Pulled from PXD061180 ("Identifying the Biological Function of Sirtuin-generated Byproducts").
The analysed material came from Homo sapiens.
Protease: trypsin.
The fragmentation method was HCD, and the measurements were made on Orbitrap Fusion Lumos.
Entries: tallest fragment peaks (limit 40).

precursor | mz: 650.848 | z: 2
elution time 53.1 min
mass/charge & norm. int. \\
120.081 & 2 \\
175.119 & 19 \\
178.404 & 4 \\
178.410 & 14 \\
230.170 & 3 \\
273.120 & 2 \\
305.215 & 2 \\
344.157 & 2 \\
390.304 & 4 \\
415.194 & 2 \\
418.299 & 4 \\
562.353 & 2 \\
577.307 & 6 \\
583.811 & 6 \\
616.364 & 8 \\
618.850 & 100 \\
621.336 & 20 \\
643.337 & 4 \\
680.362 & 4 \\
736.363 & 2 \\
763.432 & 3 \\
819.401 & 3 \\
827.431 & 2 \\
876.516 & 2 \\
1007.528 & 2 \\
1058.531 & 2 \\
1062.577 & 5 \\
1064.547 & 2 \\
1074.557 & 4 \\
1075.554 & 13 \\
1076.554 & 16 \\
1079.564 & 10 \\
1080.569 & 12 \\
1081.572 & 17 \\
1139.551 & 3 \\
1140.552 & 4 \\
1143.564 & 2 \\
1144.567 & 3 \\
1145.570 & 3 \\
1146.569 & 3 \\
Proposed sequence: [+304.2071]-LM[+15.9949]DFLADR
Posterior probability: 99%
Modifications: a TMTpro tag on the N-terminus and oxidation on M2
Elemental formula: C51[13C]7H94N12[15N]2O17S
Monoisotopic mass: 1299.6818 Da
Matched intensity: 58%
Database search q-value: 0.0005
Cleavage: one end was not made by the enzyme
Stretches of unproven order: L5-D7
Annotation:
F immonium: 120.081
y1: 175.119
y2-NH3: 273.120
whole tag: 305.215
y3-NH3: 344.157
a1: 390.304
b1: 418.299
b3-CH4SO: 616.364
parent-CH4SO 2+: 618.850
y5: 621.336
b3: 680.362
y6: 736.363
b4-CH4SO: 763.432
y7-CH4SO: 819.401
b4: 827.431
b5-CH4SO: 876.516
b7-CH4SO: 1062.577